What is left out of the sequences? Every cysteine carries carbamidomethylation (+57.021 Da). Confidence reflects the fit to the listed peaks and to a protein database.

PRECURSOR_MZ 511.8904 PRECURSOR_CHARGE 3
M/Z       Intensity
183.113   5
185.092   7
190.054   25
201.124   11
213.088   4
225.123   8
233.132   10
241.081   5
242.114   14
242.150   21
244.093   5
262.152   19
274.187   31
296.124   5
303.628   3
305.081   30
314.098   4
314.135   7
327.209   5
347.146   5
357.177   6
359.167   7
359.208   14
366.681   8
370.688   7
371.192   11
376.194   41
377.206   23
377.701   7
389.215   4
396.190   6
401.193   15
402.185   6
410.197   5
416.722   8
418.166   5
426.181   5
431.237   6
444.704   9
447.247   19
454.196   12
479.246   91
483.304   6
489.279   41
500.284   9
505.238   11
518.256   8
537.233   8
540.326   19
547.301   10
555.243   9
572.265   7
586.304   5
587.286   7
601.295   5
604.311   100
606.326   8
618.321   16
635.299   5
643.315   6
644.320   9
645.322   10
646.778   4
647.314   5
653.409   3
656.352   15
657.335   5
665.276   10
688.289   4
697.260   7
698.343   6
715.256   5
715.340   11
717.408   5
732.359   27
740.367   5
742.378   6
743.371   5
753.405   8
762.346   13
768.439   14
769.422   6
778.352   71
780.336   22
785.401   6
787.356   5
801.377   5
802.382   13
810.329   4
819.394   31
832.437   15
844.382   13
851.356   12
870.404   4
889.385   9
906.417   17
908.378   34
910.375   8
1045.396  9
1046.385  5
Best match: GPSPDTCSQDLNSR (prob. 99%)
Modified residues: only the fixed ones
Molecular formula: C59H96N20O26S
Calculated monoisotopic mass: 1532.6525 Da
Explained intensity: 33%
Cleavages seen: 9 of 13
Taxon: Homo sapiens
Measured neutral mass: 1532.649 Da
Specificity: one end was not made by the enzyme
Residues the ladder does not order: G1-S3, P4-D5, S13-R14
Explained peaks: b(3) at 242.114, y(2) at 262.152, internal PDT-H2O at 296.124, internal PDT at 314.135, internal QDL at 357.177, y(3)-NH3 at 359.167, y(6)++ at 366.681, y(3) at 376.194, y(7)-H2O++ at 401.193, y(7)++ at 410.197, b(5) at 454.196, y(4) at 489.279, b(6)-H2O at 537.233, b(6) at 555.243, y(5)-H2O at 586.304, y(5)-NH3 at 587.286, y(5) at 604.311, y(11)++ at 646.778, b(7)-H2O at 697.260, y(6)-NH3 at 715.340, y(6) at 732.359, y(7)-H2O at 801.377, y(7)-NH3 at 802.382, y(7) at 819.394, b(10) at 1045.396

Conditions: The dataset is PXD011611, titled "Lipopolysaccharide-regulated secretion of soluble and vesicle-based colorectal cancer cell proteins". Organism: Homo sapiens. Six colorectal cancer cell lines were exposed to lipopolysaccharide or left untreated to mimic perioperative bacterial product exposure. Their secretomes were split into soluble and extracellular vesicle fractions and profiled by label-free proteomics. Sample conditions: health: colorectal cancer. The peptides come from proteins digested with trypsin. The fragmentation method was HCD, and the measurements were made on Q Exactive.